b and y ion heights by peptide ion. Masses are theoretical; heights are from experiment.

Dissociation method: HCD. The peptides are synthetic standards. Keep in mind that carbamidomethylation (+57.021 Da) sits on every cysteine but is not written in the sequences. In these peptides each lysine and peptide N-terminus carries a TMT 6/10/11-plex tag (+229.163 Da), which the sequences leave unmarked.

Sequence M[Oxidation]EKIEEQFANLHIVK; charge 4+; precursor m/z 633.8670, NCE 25
363.25 Th / 270 (y4^2)
376.28 Th / 190 (y1)
419.79 Th / 80 (y5^2)
432.26 Th / 20 (b3^2)
475.34 Th / 780 (y2)
476.81 Th / 40 (y6^2)
488.80 Th / 30 (b4^2)
512.33 Th / 10 (y7^2)
553.32 Th / 50 (b5^2)
588.43 Th / 590 (y3)
649.01 Th / 1000 (b12^3)
649.89 Th / 20 (y9^2)
676.41 Th / 40 (y13^3)
681.87 Th / 80 (b7^2)
686.71 Th / 640 (b13^3)
714.41 Th / 40 (y10^2)
719.42 Th / 40 (y14^3)
719.73 Th / 160 (b14^3)
725.49 Th / 190 (y4)
755.40 Th / 60 (b8^2)
790.92 Th / 120 (b9^2)
835.48 Th / 20 (y12^2)
847.94 Th / 410 (b10^2)
904.49 Th / 510 (b11^2)
973.02 Th / 40 (b12^2)

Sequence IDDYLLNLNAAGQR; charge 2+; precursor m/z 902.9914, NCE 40
175.12 Th / 540 (y1)
303.18 Th / 70 (y2)
343.25 Th / 300 (b1)
360.20 Th / 110 (y3)
431.24 Th / 130 (y4)
458.28 Th / 470 (b2)
502.27 Th / 190 (y5)
573.31 Th / 1000 (b3)
616.32 Th / 80 (y6)
729.40 Th / 70 (y7)
736.37 Th / 380 (b4)
843.44 Th / 80 (y8)
849.46 Th / 360 (b5)
956.53 Th / 70 (y9)
962.54 Th / 130 (b6)
1069.61 Th / 50 (y10)
1076.58 Th / 130 (b7)
1189.67 Th / 20 (b8)
1232.67 Th / 150 (y11)
1303.71 Th / 10 (b9)
1347.70 Th / 50 (y12)
1462.73 Th / 20 (y13)

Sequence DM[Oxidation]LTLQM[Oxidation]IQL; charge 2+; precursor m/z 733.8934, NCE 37
132.10 Th / 100 (y1)
260.16 Th / 220 (y2)
345.20 Th / 240 (b1)
492.23 Th / 180 (b2)
605.32 Th / 380 (b3)
706.36 Th / 1000 (b4)
819.45 Th / 780 (b5)
947.51 Th / 850 (b6)
1094.54 Th / 350 (b7)

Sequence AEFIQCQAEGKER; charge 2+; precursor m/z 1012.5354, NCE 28
175.12 Th / 420 (y1)
301.21 Th / 260 (b1)
304.16 Th / 60 (y2)
430.25 Th / 530 (b2)
577.32 Th / 470 (b3)
690.40 Th / 560 (b4)
718.44 Th / 1000 (y4)
724.38 Th / 90 (y10^2)
797.91 Th / 400 (y11^2)
818.46 Th / 420 (b5)
847.48 Th / 80 (y5)
862.44 Th / 160 (y12^2)
918.52 Th / 160 (y6)
925.48 Th / 340 (b12^2)
978.49 Th / 130 (b6)
1046.58 Th / 130 (y7)
1106.55 Th / 110 (b7)
1177.59 Th / 90 (b8)
1206.61 Th / 270 (y8)
1306.63 Th / 350 (b9)
1334.67 Th / 250 (y9)
1447.75 Th / 110 (y10)
1723.86 Th / 70 (y12)
1849.95 Th / 70 (b12)

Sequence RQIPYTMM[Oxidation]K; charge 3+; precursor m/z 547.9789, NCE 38
193.64 Th / 115 (b1^2)
257.67 Th / 558 (b2^2)
262.16 Th / 58 (y2^2)
314.21 Th / 385 (b3^2)
327.68 Th / 58 (y3^2)
362.74 Th / 711 (b4^2)
376.28 Th / 1000 (y1)
386.27 Th / 212 (b1)
444.27 Th / 750 (b5^2)
494.79 Th / 769 (b6^2)
508.26 Th / 58 (y6^2)
514.33 Th / 135 (b2)
523.31 Th / 404 (y2)
560.31 Th / 308 (b7^2)
627.41 Th / 327 (b3)
654.35 Th / 269 (y3)
755.40 Th / 212 (y4)
887.53 Th / 135 (b5)
988.58 Th / 115 (b6)
1015.52 Th / 58 (y6)

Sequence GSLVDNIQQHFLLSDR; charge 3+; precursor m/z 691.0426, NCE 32
175.12 Th / 370 (y1)
290.15 Th / 37 (y2)
374.22 Th / 37 (b2)
377.18 Th / 185 (y3)
444.24 Th / 296 (y7^2)
487.31 Th / 222 (b3)
490.26 Th / 222 (y4)
508.27 Th / 37 (y8^2)
572.30 Th / 37 (y9^2)
586.38 Th / 333 (b4)
603.35 Th / 370 (y5)
628.84 Th / 74 (y10^2)
661.36 Th / 296 (b10^2)
685.86 Th / 185 (y11^2)
701.40 Th / 704 (b5)
734.89 Th / 222 (b11^2)
750.41 Th / 704 (y6)
791.43 Th / 185 (b12^2)
815.45 Th / 1000 (b6)
847.97 Th / 74 (b13^2)
887.47 Th / 629 (y7)
928.53 Th / 407 (b7)
949.00 Th / 148 (b15^2)
1015.53 Th / 407 (y8)
1056.59 Th / 259 (b8)
1143.59 Th / 333 (y9)
1184.65 Th / 222 (b9)

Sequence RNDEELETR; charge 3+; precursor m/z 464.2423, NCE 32
175.12 Th / 210 (y1)
193.64 Th / 40 (b1^2)
250.66 Th / 50 (b2^2)
276.17 Th / 960 (y2)
308.17 Th / 1000 (b3^2)
372.70 Th / 110 (b4^2)
386.27 Th / 20 (b1)
405.21 Th / 140 (y3)
437.22 Th / 330 (b5^2)
493.76 Th / 250 (b6^2)
518.29 Th / 210 (y4)
558.28 Th / 720 (b7^2)
608.80 Th / 90 (b8^2)
615.34 Th / 10 (b3)
647.34 Th / 160 (y5)
776.38 Th / 340 (y6)
873.43 Th / 50 (b5)
891.41 Th / 30 (y7)
986.51 Th / 20 (b6)
1005.45 Th / 10 (y8)
1115.55 Th / 10 (b7)

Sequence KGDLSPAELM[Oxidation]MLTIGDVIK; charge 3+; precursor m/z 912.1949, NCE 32
376.28 Th / 328 (y1)
380.24 Th / 148 (b3^2)
380.74 Th / 33 (y5^2)
436.78 Th / 16 (b4^2)
437.28 Th / 33 (y6^2)
480.30 Th / 82 (b5^2)
489.36 Th / 246 (y2)
564.34 Th / 82 (b7^2)
587.43 Th / 33 (b1)
588.43 Th / 246 (y3)
628.87 Th / 443 (b8^2)
685.41 Th / 524 (b9^2)
703.46 Th / 148 (y4)
758.93 Th / 1000 (b10^2)
760.48 Th / 1000 (y5)
824.45 Th / 656 (b11^2)
872.56 Th / 66 (b4)
873.56 Th / 344 (y6)
880.99 Th / 443 (b12^2)
931.51 Th / 229 (b13^2)
932.01 Th / 164 (y15^2)
959.59 Th / 115 (b5)
974.61 Th / 443 (y7)
988.05 Th / 49 (b14^2)
988.55 Th / 33 (y16^2)
1074.08 Th / 49 (b16^2)
1074.58 Th / 33 (y18^2)
1087.69 Th / 148 (y8)
1127.68 Th / 49 (b7)
1218.73 Th / 66 (y9)
1256.73 Th / 66 (b8)

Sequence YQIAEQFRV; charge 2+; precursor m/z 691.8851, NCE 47
274.19 Th / 80 (y2)
393.23 Th / 540 (b1)
421.26 Th / 60 (y3)
521.29 Th / 1000 (b2)
549.31 Th / 120 (y4)
634.38 Th / 400 (b3)
678.36 Th / 20 (y5)
705.41 Th / 290 (b4)
749.39 Th / 40 (y6)
834.46 Th / 200 (b5)
862.48 Th / 40 (y7)
962.51 Th / 40 (b6)
990.54 Th / 20 (y8)

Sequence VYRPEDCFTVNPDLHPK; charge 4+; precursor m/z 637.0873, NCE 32
237.17 Th / 30 (y2^2)
305.70 Th / 130 (y3^2)
362.24 Th / 100 (y4^2)
376.28 Th / 60 (y1)
468.28 Th / 40 (y6^2)
473.33 Th / 1000 (y2)
495.27 Th / 70 (b6^2)
525.30 Th / 10 (y7^2)
575.28 Th / 10 (b7^2)
610.39 Th / 50 (y3)
648.82 Th / 20 (b8^2)
691.67 Th / 80 (b15^3)
699.34 Th / 60 (b9^2)
748.87 Th / 100 (b10^2)
778.91 Th / 10 (y11^2)
805.90 Th / 230 (b11^2)
854.42 Th / 10 (b12^2)
911.94 Th / 370 (b13^2)
968.48 Th / 110 (b14^2)

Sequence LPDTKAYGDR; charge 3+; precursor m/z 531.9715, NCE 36
175.12 Th / 450 (y1)
290.15 Th / 20 (y2)
343.25 Th / 410 (b1)
347.17 Th / 30 (y3)
469.77 Th / 20 (y6^2)
507.32 Th / 140 (b5^2)
510.23 Th / 40 (y4)
520.29 Th / 720 (y7^2)
542.84 Th / 180 (b6^2)
555.33 Th / 370 (b3)
577.80 Th / 40 (y8^2)
581.27 Th / 60 (y5)
624.37 Th / 80 (b7^2)
626.33 Th / 1000 (y9^2)
652.88 Th / 40 (b8^2)
656.38 Th / 20 (b4)
710.40 Th / 500 (b9^2)
1039.57 Th / 20 (y7)
1154.60 Th / 20 (y8)
1251.65 Th / 60 (y9)

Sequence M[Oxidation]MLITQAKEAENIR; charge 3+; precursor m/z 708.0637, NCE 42
175.12 Th / 1000 (y1)
288.20 Th / 120 (y2)
402.25 Th / 280 (y3)
508.25 Th / 160 (b2)
531.29 Th / 60 (y4)
544.82 Th / 40 (y7^2)
580.34 Th / 60 (y8^2)
602.33 Th / 280 (y5)
621.33 Th / 120 (b3)
644.36 Th / 120 (y9^2)
694.89 Th / 80 (y10^2)
696.41 Th / 50 (b8^2)
731.37 Th / 80 (y6)
751.43 Th / 50 (y11^2)
807.97 Th / 40 (y12^2)
835.46 Th / 30 (b5)
873.49 Th / 30 (y13^2)
917.99 Th / 30 (b12^2)
1088.63 Th / 30 (y7)
1159.66 Th / 50 (y8)
1388.77 Th / 40 (y10)